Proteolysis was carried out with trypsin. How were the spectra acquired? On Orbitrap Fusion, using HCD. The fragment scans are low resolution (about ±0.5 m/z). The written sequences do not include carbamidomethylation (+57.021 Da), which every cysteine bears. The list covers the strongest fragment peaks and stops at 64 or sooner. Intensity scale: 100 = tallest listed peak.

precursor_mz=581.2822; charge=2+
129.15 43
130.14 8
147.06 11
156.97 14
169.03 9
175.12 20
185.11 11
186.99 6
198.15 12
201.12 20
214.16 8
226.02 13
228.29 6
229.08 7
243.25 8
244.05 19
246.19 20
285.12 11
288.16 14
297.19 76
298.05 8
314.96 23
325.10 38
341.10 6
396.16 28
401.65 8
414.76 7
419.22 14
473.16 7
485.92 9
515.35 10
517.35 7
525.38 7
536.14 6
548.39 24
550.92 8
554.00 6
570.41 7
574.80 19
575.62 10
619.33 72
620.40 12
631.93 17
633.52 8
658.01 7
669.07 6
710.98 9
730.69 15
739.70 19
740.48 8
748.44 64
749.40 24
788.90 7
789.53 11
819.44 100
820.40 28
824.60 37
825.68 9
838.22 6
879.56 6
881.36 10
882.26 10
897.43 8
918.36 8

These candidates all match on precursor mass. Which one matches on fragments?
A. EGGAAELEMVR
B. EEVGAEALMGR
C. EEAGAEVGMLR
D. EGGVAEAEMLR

Choice D, EGGVAEAEMLR. Totals of matched b and y ions: 6 for A, 3 for B, 4 for C and 10 for D.

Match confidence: 0.99
Annotation:
b_2-H2O	169.03
y_1	175.12
b_2	186.99
b_3-H2O	226.02
b_3	244.05
y_2	288.16
b_4-H2O	325.10
b_5-H2O	396.16
y_3	419.22
b_6-H2O	525.38
y_4	548.39
y_5	619.33
y_5 13C	620.40
y_6	748.44
y_6 13C	749.40
y_7	819.44
y_7 13C	820.40
y_8	918.36